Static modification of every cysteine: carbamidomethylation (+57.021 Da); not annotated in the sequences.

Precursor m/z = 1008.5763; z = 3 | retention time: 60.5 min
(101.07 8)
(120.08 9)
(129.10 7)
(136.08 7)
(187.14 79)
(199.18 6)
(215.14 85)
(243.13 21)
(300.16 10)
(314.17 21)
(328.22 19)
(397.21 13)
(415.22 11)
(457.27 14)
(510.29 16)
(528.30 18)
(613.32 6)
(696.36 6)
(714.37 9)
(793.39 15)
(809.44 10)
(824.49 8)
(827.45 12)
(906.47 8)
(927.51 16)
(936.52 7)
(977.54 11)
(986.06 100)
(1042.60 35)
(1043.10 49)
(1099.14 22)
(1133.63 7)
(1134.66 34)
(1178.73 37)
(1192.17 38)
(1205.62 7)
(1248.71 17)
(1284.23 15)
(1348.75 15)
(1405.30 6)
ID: TLIEALDAIIPPERPTDKPLRLPLQDV
Match confidence: 0.90
Modifications: none
Molecular formula: C137H231N35O41
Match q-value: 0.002
Specificity: one end was not made by the enzyme
Order not shown by the fragments: T1-L2, P11-E13, R14-D17, K18-V27
Explained peaks:
* 101.07 = immonium Q
* 187.14 = a2
* 215.14 = b2
* 243.13 = int. IE
* 300.16 = int. ALD
* 314.17 = int. IEA
* 328.22 = b3
* 457.27 = b4
* 510.29 = b5-H2O
* 528.30 = b5
* 809.44 = b8-H2O
* 824.49 = y14 2+
* 827.45 = b8
* 977.54 = y17-NH3 2+
* 986.06 = y17 2+
* 1042.60 = y18 2+
* 1043.10 = y18 2+ M+1
* 1099.14 = y19 2+
* 1134.66 = y20 2+
* 1178.73 = y10
* 1192.17 = y21 2+
* 1248.71 = y22 2+
* 1284.23 = y23 2+
* 1348.75 = y24 2+
* 1405.30 = y25 2+

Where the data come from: Sample: Macrostomum lignano. Sample conditions: strain: DV1. The digestion used trypsin. Setup: Q Exactive, HCD.